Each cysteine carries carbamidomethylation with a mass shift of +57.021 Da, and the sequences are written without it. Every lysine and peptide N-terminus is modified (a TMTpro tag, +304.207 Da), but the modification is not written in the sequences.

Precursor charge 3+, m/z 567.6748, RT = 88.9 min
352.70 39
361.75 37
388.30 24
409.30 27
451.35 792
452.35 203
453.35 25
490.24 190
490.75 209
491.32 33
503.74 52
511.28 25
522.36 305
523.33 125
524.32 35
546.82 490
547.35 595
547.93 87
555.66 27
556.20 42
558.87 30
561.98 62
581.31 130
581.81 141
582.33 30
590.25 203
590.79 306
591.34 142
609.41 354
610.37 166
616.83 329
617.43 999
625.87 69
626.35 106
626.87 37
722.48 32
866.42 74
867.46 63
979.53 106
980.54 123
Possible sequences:
1) FLDGELLSAK (high)
Mass error: +1.2 ppm
Explained intensity: 48%
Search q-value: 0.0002
From protein: Long-chain-fatty-acid--CoA ligase (KY5_6717, A0A291QJX0)
Location: 532-541
Neutral mass: 1700.003 Da
Peak identities:
451.35  y1
522.36  y2
609.41  y3
722.48  y4
361.75  y4²⁺
511.28  y7²⁺
866.42  b5
979.53  b6
490.75  b6²⁺
546.82  b7²⁺
590.79  b8²⁺
626.35  b9²⁺
409.30  y5-H2O²⁺
581.31  b8-H2O²⁺
523.33  y2 isotope
610.37  y3 isotope

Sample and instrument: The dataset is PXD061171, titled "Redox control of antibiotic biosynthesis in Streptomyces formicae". The sample under study is from Streptomyces formicae. Conditions of this sample: material: whole-cell biomass; medium: SFM agar; time: 5 days growth. Proteolysis: trypsin. Instrument used: Orbitrap Eclipse. Fragmentation used: CID. Fragments were measured at unit resolution, so match them within 0.5 m/z.